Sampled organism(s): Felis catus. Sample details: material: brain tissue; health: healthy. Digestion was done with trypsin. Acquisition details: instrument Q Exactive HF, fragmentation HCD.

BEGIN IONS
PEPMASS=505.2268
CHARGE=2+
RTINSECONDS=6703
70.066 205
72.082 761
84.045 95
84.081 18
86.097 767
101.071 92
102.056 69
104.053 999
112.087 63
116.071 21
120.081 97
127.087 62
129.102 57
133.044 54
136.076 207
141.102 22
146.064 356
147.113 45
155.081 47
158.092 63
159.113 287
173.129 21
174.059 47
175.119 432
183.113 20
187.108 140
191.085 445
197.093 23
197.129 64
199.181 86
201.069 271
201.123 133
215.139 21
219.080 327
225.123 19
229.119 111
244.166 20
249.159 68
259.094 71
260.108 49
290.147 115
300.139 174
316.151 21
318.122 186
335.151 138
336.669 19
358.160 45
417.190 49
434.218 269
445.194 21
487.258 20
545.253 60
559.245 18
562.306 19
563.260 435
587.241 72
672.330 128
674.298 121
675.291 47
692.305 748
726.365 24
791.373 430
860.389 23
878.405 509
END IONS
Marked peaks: [(104.053, "immonium M"), (72.082, "immonium V"), (692.305, "y5"), (878.405, "y7"), (191.085, "a2"), (563.260, "y4"), (175.119, "y1"), (791.373, "y6"), (219.080, "b2"), (159.113, "internal SV-CO"), (201.069, "b2-H2O"), (434.218, "y3"), (318.122, "y2-NH3"), (300.139, "b3-H2O"), (187.108, "internal SV"), (335.151, "y2"), (201.123, "internal VE-CO"), (674.298, "y5-H2O"), (229.119, "internal VE"), (84.045, "immonium E-H2O"), (259.094, "internal EE"), (102.056, "immonium E"), (158.092, "y1-NH3"), (112.087, "immonium R-NH3"), (545.253, "y4-H2O"), (133.044, "immonium C(cam)"), (417.190, "y3-NH3"), (260.108, "internal VC[+57.0215]"), (358.160, "internal VEE"), (860.389, "y7-H2O"), (316.151, "internal SVE"), (445.194, "internal SVEE")]
Peptide call: MSVEEVC[+57.0215]R, 99%
Monoisotopic mass: 1008.4369 Da
Mass error: +2.2 ppm
Share of listed intensity explained: 73%
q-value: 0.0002
Source protein: Sodium/potassium-transporting ATPase subunit alpha (LOC101083636, A0ABI7YVU7)
Position in protein: 37-44
Neutral mass: 1008.439 Da